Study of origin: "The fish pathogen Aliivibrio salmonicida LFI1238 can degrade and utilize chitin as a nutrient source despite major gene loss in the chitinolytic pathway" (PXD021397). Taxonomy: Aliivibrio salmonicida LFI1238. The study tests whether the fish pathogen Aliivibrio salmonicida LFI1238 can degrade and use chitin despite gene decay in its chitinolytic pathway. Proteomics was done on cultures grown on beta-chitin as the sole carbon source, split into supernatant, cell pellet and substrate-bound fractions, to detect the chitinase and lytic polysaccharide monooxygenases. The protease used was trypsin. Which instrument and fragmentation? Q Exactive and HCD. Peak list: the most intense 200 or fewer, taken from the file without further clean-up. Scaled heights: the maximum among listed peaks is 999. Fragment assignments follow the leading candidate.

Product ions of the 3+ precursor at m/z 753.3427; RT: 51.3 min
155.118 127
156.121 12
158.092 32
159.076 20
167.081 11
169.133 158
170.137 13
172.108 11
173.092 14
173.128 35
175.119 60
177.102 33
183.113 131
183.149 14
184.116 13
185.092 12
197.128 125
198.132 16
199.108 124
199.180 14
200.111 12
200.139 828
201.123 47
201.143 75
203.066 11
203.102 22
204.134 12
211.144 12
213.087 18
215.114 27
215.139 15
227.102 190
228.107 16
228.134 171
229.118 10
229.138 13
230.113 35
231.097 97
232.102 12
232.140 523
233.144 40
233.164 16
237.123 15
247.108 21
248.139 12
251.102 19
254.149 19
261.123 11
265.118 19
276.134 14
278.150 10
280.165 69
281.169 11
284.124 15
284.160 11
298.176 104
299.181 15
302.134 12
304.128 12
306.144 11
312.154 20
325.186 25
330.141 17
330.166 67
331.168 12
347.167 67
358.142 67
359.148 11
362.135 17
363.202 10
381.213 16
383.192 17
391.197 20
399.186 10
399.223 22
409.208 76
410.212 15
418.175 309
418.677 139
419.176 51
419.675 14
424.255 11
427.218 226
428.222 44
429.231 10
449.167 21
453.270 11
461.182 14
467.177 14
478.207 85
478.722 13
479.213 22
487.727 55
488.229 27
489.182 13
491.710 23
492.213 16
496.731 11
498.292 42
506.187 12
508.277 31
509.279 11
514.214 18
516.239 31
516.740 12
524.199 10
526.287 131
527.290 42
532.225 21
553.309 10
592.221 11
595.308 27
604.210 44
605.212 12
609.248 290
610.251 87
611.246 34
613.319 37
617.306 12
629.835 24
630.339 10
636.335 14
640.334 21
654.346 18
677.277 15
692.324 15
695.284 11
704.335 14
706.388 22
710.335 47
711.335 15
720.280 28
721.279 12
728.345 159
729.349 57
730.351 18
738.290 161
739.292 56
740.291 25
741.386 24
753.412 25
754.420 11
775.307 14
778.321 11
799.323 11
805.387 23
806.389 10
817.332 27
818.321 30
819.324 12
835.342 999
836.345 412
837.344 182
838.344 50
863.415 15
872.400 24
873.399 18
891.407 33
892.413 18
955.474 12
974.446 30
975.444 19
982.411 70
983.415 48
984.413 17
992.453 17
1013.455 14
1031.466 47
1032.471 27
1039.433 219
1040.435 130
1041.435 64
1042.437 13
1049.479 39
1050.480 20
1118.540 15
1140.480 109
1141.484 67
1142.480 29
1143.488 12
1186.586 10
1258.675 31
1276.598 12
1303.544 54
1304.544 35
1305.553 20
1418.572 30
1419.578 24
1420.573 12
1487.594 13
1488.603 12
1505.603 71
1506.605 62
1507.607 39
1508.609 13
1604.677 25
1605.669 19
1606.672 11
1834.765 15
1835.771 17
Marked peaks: 175.119 y1 +R, 232.140 y2 +G, 347.167 y3 +D, 478.207 y4 +M, 609.248 y5 +M, 738.290 y6 +E, 835.342 y7 +P, 418.175 y7²⁺, 982.411 y8 +F, 491.710 y8²⁺, 1039.433 y9 +G, 1140.480 y10 +T, 1303.544 y11 +Y, 1418.572 y12 +D, 1505.603 y13 +S, 1604.677 y14 +V, 1834.765 y16 +TE, 228.134 b2 +NI, 325.186 b3 +P, 424.255 b4 +V, 654.346 b6 +TE, 955.474 b9 +VSD, 1118.540 b10 +Y, 1276.598 b12 +TG, 158.092 y1-NH3, 215.114 y2-NH3, 330.141 y3-NH3, 461.182 y4-NH3, 231.097 y4-NH3²⁺, 592.221 y5-NH3, 720.280 y6-H2O, 817.332 y7-H2O, 818.321 y7-NH3, 1487.594 y13-H2O, 508.277 b5-NH3, 636.335 b6-H2O, 200.139 a2, 159.076 int TG, 169.133 int PV-CO, 173.128 int VT-CO, 183.113 int VT-H2O, 183.149 int IP-CO, 197.128 int PV, 199.108 int PE-CO, 201.123 int VT, 203.066 int SD, 211.144 int IP, 227.102 int PE, 229.118 int EV, 237.123 int YT-CO, 247.108 int YT-H2O, 265.118 int YT, 280.165 int PVT-H2O, 284.124 int VSD-H2O, 298.176 int PVT, 302.134 int VSD, 306.144 int TGF, 312.154 int VTE-H2O, 330.166 int VTE, 358.142 int PEM, 427.218 int PVTE, 429.231 int VTEV, 467.177 int SDYT, 489.182 int PEMM, 526.287 int PVTEV, 604.210 int PEMMD, 613.319 int PVTEVS, 170.137 int PV-CO isotope, 184.116 int VT-H2O isotope, 198.132 int PV isotope, 200.111 int PE-CO isotope, 201.143 a2 isotope, 228.107 int PE isotope, 229.138 b2 isotope, 233.144 y2 isotope, 281.169 int PVT-H2O isotope, 299.181 int PVT isotope, 331.168 int VTE isotope, 359.148 int PEM isotope, 418.677 y7²⁺ isotope, 419.176 y7²⁺ 2nd isotope, 419.675 y7²⁺ 3rd isotope, 428.222 int PVTE isotope, 479.213 y4 isotope, 492.213 y8²⁺ isotope, 509.279 b5-NH3 isotope, 527.290 int PVTEV isotope, 605.212 int PEMMD isotope, 610.251 y5 isotope, 721.279 y6-H2O isotope, 739.292 y6 isotope, 740.291 y6 2nd isotope, 819.324 y7-NH3 isotope, 836.345 y7 isotope, 837.344 y7 2nd isotope, 838.344 y7 3rd isotope, 983.415 y8 isotope, 984.413 y8 2nd isotope, 1040.435 y9 isotope, 1041.435 y9 2nd isotope, 1042.437 y9 3rd isotope, 1141.484 y10 isotope, 1142.480 y10 2nd isotope, 1143.488 y10 3rd isotope, 1304.544 y11 isotope, 1305.553 y11 2nd isotope, 1419.578 y12 isotope, 1420.573 y12 2nd isotope, 1488.603 y13-H2O isotope, 1506.605 y13 isotope, 1507.607 y13 2nd isotope, 1508.609 y13 3rd isotope, 1605.669 y14 isotope, 1606.672 y14 2nd isotope, 1835.771 y16 isotope
Putative peptide: NIPVTEVSDYTGFPEMMDGR (prob. 99%)
Modified residues: none | Elemental formula: C97H148N24O34S2 | Error: +1.4 ppm | Intensity explained: 81% | Bond coverage: 17 of 19 | From protein: Bifunctional purine biosynthesis protein PurH (purH, B6ENA8) | Protein positions: 48-67 | Residues the ladder does not order: N1-I2, T5-E6